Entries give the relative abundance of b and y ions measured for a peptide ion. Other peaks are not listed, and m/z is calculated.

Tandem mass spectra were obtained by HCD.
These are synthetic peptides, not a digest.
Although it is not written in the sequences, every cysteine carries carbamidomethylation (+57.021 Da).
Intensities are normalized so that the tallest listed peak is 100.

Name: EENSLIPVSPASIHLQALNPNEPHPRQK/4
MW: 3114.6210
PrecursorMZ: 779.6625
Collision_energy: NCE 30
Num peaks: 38
147.113 34 y1
259.092 36 b2
373.135 18 b3
381.722 30 y6(2+)
446.243 8 y7(2+)
460.167 29 b4
528.325 72 y4
551.791 69 y9(2+)
573.251 37 b5
608.813 16 y10(2+)
631.346 8 y16(3+)
665.355 12 y11(2+)
686.336 26 b6
716.387 37 y19(3+)
745.398 89 y20(3+)
762.437 100 y6
764.903 21 y13(2+)
810.772 51 y22(3+)
821.445 12 y14(2+)
848.466 10 y23(3+)
882.457 11 b8
889.974 39 y15(2+)
891.480 27 y7
990.512 16 b27(3+)
1005.522 13 y8
1025.551 16 y18(2+)
1066.542 13 b10
1074.077 85 y19(2+)
1102.575 70 y9
1117.593 100 y20(2+)
1167.127 26 y21(2+)
1215.654 31 y22(2+)
1216.618 44 y10
1328.738 22 y24(2+)
1329.702 19 y11
1400.739 10 y12
1528.798 15 y13
1641.882 9 y14

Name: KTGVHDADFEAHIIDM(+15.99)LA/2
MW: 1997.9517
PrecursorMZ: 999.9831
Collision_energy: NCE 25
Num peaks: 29
350.174 17 y3
386.240 14 b4
465.201 12 y4
523.299 13 b5
578.285 16 y5
638.326 19 b6
645.805 2 y11(2+)
654.802 40 b12(2+)
691.370 11 y6
709.363 8 b7
711.344 45 b13(2+)
767.886 42 b14(2+)
807.367 5 y14(2+)
824.390 19 b8
825.400 67 b15(2+)
828.428 14 y7
885.412 13 y16(2+)
898.917 74 b16(2+)
935.936 18 y17(2+)
955.459 100 b17(2+)
971.458 9 b9
1028.508 3 y9
1100.501 14 b10
1171.538 17 b11
1175.577 8 y10
1290.604 4 y11
1308.597 9 b12
1361.641 5 y12
1421.681 13 b13

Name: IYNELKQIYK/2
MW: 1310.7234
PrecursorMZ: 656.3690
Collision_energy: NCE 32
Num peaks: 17
147.113 63 y1
277.155 30 b2
310.176 42 y2
391.198 14 b3
423.260 9 y3
518.295 43 y8(2+)
520.240 21 b4
599.827 90 y9(2+)
633.324 5 b5
679.414 39 y5
792.498 35 y6
889.478 46 b7
921.540 30 y7
1002.562 15 b8
1035.583 100 y8
1165.625 5 b9
1198.647 27 y9